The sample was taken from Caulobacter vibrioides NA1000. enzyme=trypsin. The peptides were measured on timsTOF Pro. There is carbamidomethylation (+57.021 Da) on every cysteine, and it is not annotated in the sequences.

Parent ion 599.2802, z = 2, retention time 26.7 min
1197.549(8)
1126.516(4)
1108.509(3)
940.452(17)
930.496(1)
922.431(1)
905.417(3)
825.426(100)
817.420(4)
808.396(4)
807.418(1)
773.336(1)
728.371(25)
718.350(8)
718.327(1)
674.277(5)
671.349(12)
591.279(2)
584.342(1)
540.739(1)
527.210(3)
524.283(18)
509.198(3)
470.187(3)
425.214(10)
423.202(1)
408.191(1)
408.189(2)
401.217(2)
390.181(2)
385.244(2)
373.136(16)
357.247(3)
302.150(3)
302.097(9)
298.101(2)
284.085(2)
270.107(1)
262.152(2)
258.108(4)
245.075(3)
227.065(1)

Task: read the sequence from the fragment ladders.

Neutral mass 1196.546 Da (precursor m/z 599.2802, 2+).

y ladder from the C-terminus, baseline water + proton = 19.018:
y2 262.152: +243.134 = a gap, perhaps D + K, or R + S
y3 425.214: +163.062 = Y
y4 524.283: +99.069 = V
y5 671.349: +147.066 = F
y6 728.371: +57.022 = G
y7 825.426: +97.055 = P
y8 940.452: +115.026 = D
y 1126.516: +186.064 = a gap, perhaps W, or A + D, or E + G
Beyond the last y ion, up to the whole peptide (MH+): 71.04 = A

b series, read from the N-terminus, starting from a proton (1.007):
b 258.108: +257.101 = a gap, perhaps A + W, or C(+57.02) + P, or E + Q
b 373.136: +115.028 = D
b 470.187: +97.051 = P
b 527.210: +57.023 = G
b 674.277: +147.067 = F

That gives A[186.064]DPGFVY[243.134]; these steps do not settle the rest.

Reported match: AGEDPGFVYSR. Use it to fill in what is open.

GE weighs 186.064, for the gap of 186.064.
SR weighs 243.133, for the gap of 243.134.
Total: 1196.546 Da calculated, 1196.546 Da from the precursor.

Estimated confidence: confident
Peak identities: y7 (825.43), y6 (728.37), y4 (524.28), y8 (940.45), b4 (373.14), y5 (671.35), y3 (425.21), int(GED) (302.10), p (1197.55), b7 (674.28), y7-NH3 (808.40), y10 (1126.52), b3 (258.11), int(PGF) (302.15), b6 (527.21), y10-H2O (1108.51), b6-H2O (509.20), int(ED) (245.08), b5 (470.19), y2 (262.15), int(PGFV) (401.22), y3-NH3 (408.19), y7-H2O (807.42), int(DPG) (270.11), int(ED-H2O) (227.07)